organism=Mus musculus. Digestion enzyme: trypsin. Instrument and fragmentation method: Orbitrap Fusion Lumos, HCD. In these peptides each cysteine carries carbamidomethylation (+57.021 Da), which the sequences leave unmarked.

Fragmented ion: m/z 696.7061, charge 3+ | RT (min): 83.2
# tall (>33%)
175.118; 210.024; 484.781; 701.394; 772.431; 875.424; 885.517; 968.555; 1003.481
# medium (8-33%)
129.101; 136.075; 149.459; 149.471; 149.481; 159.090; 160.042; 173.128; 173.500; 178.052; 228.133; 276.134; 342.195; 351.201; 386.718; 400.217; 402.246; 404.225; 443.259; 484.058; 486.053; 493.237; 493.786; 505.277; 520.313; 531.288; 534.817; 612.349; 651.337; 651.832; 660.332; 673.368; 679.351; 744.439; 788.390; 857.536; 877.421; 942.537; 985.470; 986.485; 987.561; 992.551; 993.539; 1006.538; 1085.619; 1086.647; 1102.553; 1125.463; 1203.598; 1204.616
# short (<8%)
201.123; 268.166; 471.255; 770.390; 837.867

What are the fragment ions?
  175.118 y1 +R
  402.246 y3 +NL
  531.288 y4 +E
  660.332 y5 +E
  788.390 y6 +Q
  875.424 y7 +S
  1003.481 y8 +Q
  1102.553 y9 +V
  1203.598 y10 +T
  701.394 b7
  351.201 b7^2
  772.431 b8 +A
  386.718 b8^2
  885.517 b9 +L
  443.259 b9^2
  493.786 b10^2 +T
  985.470 y8-18
  493.237 y8-18^2
  228.133 b4-17^2
  612.349 b6-18
  342.195 b7-18^2
  968.555 b10-18
  484.781 b10-18^2
  744.439 a8
  173.128 int. TV-28
  201.123 int. TV

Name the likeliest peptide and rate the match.
  RTLTGTAALTVQSQEENLR: confident, 99%

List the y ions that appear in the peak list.
y1, y3, y4, y5, y6, y7, y8, y9 and y10.

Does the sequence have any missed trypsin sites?
The count is 1, after R1.